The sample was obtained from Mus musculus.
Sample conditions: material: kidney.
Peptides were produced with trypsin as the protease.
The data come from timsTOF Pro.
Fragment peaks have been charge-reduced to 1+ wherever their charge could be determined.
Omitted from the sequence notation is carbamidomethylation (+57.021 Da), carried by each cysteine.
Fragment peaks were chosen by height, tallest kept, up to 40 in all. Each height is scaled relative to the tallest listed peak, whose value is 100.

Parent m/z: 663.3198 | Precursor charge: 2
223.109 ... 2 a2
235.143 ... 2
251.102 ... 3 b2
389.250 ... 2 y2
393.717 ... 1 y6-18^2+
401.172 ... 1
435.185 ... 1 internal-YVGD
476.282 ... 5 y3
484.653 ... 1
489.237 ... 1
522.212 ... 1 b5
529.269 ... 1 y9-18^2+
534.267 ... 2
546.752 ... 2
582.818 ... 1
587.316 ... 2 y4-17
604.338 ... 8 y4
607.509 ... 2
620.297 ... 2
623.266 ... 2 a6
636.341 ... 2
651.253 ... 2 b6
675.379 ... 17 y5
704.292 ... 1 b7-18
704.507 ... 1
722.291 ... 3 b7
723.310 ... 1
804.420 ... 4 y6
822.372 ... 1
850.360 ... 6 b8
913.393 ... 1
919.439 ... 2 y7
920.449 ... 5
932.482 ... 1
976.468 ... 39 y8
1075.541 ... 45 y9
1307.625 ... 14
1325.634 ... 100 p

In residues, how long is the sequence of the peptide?
It has 11 residues.

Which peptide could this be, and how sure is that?
SYVGDEAQSK[hydroxyisobutyryl]R [90%]